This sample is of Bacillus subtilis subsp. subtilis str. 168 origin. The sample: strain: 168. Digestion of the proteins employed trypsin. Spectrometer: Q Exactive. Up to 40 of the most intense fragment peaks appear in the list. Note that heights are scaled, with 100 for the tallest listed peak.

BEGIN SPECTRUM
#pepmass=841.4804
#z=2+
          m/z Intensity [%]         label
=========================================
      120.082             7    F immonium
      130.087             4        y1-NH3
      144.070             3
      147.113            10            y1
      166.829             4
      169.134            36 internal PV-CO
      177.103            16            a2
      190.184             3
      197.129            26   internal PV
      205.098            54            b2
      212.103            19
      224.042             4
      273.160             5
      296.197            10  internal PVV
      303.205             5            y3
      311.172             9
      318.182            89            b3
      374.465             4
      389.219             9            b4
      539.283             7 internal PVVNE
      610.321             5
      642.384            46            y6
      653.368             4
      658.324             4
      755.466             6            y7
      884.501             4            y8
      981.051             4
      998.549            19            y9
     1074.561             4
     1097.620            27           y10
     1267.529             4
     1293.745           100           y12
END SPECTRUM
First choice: GFLAPVVNELPIEGVK
Assignment confidence: secure, 99%
Error: +0.7 ppm
Bonds covered: 10 of 15
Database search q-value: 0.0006
Protein: Iron-sulfur cluster assembly protein SufD (sufD, O32165)
Protein positions: 410-425
Peptide ends: one end was not made by the enzyme
Order not shown by the fragments: G1-F2, P5-V6, P11-E13, G14-V15